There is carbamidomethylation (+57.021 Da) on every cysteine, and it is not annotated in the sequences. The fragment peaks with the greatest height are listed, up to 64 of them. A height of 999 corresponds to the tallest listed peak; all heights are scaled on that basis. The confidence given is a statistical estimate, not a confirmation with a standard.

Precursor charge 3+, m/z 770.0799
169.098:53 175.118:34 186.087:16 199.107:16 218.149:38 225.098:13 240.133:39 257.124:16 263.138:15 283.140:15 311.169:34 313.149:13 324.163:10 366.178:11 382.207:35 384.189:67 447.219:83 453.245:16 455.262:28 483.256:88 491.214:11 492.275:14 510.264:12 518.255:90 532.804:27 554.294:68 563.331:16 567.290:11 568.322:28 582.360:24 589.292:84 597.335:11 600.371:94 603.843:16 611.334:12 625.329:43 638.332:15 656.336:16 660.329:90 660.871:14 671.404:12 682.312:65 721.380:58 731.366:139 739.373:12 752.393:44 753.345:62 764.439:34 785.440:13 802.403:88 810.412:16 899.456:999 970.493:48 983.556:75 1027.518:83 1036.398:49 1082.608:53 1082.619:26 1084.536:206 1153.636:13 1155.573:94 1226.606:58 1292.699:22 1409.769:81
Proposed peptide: SKLATVPTGGAVAAGGAPAAAAAGGDAK, near certain, 99%
Error: -0.2 ppm; Share of listed intensity explained: 79%; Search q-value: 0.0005; Species: Nematostella vectensis; Measured neutral mass: 2307.218 Da; Residues whose order the peaks leave open: S1-V6, P7-A11, G24-D26, A27-K28
Peaks accounted for: y11 (899.456), y14 (1084.536), y9 (731.366), b6 (600.371), y15 (1155.573), y6 (518.255), y8 (660.329), internal PTGGAV (483.256), y10 (802.403), y7 (589.292), y5 (447.219), y13 (1027.518), b17 (1409.769), b11 (983.556), internal PTGGA (384.189), y16 (1226.606), internal AP (169.098), y12 (970.493), internal APA (240.133), y2 (218.149), internal PAAAA (382.207), internal APAA (311.169), b13-H2O²⁺ (568.322), b12-H2O²⁺ (532.804), b12 (1082.619), b6-H2O (582.360), b14-H2O²⁺ (603.843), internal PAAAAA (453.245), internal AAGG (257.124), internal GGA (186.087), b2-NH3 (199.107), internal GGAP (283.140), b11²⁺ (492.275), b16-H2O²⁺ (660.871), internal PTGG (313.149)

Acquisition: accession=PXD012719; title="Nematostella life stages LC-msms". Source organism: Nematostella vectensis. Proteins were subjected to digestion with trypsin. Recorded on Q Exactive. Charge deconvolution was applied to those fragments whose charge was readable.